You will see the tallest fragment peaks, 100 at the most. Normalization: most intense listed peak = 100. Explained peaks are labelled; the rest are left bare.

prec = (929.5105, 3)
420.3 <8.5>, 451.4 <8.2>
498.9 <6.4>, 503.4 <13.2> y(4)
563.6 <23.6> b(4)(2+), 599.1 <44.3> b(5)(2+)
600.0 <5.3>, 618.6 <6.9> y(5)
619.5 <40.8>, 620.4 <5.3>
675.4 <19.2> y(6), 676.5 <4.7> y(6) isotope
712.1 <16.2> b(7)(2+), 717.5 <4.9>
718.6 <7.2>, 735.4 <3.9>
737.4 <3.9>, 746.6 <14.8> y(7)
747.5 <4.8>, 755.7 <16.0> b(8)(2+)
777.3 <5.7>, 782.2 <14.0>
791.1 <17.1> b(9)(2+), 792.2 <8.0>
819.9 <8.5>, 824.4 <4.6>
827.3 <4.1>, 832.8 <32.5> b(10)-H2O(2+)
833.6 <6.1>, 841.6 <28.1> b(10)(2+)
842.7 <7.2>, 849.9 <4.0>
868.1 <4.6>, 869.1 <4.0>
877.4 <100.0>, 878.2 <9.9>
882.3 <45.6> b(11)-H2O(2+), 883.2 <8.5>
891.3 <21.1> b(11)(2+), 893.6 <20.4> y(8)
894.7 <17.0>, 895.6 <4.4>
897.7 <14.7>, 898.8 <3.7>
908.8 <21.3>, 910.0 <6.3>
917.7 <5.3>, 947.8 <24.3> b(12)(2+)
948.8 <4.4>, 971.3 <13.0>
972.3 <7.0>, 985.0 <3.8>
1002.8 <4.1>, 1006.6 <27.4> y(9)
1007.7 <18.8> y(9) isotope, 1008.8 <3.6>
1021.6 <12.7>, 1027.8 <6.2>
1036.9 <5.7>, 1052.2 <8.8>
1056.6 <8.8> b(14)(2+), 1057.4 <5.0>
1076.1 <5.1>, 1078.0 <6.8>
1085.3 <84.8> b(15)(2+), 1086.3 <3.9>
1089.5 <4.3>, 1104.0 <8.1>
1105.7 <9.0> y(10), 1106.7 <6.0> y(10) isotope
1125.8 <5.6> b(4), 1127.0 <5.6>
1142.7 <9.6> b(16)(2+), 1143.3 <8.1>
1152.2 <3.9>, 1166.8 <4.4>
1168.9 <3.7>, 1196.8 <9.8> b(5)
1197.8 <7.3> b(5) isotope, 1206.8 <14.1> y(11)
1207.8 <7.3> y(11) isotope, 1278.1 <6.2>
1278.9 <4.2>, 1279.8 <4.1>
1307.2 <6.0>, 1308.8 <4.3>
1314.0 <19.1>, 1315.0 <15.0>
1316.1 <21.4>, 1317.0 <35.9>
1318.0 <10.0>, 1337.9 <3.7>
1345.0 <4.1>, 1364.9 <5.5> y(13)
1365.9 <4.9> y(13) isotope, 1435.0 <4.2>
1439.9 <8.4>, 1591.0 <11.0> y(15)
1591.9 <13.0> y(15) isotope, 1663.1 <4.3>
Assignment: (tmtpro)-K(tmtpro)MQEAPESATVIFAGDTNLR
Confidence in the match: very high, 99%
Alternative assignments: nothing close
Modified residues: a TMTpro tag on the N-terminus and a TMTpro tag on K1; Mass error: +6.0 ppm; Backbone bonds with an ion: 12 of 19; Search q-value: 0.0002; Protein match: Tyrosyl-DNA phosphodiesterase 2 (TDP2, O95551); Location: 247-266; Organism: Homo sapiens

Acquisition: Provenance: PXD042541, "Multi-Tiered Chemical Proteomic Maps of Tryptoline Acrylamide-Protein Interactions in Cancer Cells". The sample was prepared from Homo sapiens. Experimental condition: strain: Ramos; material: cells. The peptides result from digestion with trypsin. Fragmentation = CID. The fragment scans are low resolution (about ±0.5 m/z).